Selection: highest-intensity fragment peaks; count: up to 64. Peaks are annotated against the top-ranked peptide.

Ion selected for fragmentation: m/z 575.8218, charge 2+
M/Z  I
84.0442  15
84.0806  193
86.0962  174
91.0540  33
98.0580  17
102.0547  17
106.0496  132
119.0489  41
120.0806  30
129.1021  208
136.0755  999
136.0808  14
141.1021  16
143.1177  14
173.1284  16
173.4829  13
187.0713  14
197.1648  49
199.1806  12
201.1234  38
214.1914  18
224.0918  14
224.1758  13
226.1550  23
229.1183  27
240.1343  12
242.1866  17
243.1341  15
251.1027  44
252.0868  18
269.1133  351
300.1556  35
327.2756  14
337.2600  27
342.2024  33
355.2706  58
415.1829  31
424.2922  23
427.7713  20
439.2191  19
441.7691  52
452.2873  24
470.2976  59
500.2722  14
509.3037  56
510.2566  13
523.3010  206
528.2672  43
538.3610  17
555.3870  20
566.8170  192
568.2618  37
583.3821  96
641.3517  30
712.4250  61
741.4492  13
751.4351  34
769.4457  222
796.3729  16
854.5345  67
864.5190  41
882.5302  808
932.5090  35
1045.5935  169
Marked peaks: 106.0496 -> y1 +S, 269.1133 -> y2 +Y, 439.2191 -> y4 +GL, 568.2618 -> y5 +E, 796.3729 -> y7 +DI, 242.1866 -> b2 +KL, 355.2706 -> b3 +L, 470.2976 -> b4 +D, 583.3821 -> b5 +I, 712.4250 -> b6 +E, 769.4457 -> b7 +G, 882.5302 -> b8 +L, 441.7691 -> b8 2+, 1045.5935 -> b9 +Y, 523.3010 -> b9 2+, 251.1027 -> y2-H2O, 224.1758 -> b2-H2O, 337.2600 -> b3-H2O, 452.2873 -> b4-H2O, 751.4351 -> b7-H2O, 864.5190 -> b8-H2O, 214.1914 -> a2, 327.2756 -> a3, 555.3870 -> a5, 741.4492 -> a7, 854.5345 -> a8, 566.8170 -> parent-H2O 2+, 187.0713 -> int(EG), 201.1234 -> int(LD-CO), 229.1183 -> int(LD), 243.1341 -> int(IE), 300.1556 -> int(IEG), 342.2024 -> int(LLD), 415.1829 -> int(DIEG), 84.0442 -> E-H2O immonium, 84.0806 -> K-NH3 immonium, 86.0962 -> L/I immonium, 102.0547 -> E immonium, 136.0755 -> Y immonium
Sequence: KLLDIEGLYS
Confidence: 99%
Not ruled out: none found
Calculated mass: 1149.6281 Da | Mass error: +0.8 ppm | Matched intensity: 85% | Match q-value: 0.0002 | Source protein: Nuclear pore complex protein Nup205 (NUP205, Q92621) | Observed mass: 1149.629 Da

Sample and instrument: Sampled organism(s): Homo sapiens. A protease was not used on the sample before the peptides were measured. Fragmentation by HCD; spectra measured on Orbitrap Fusion.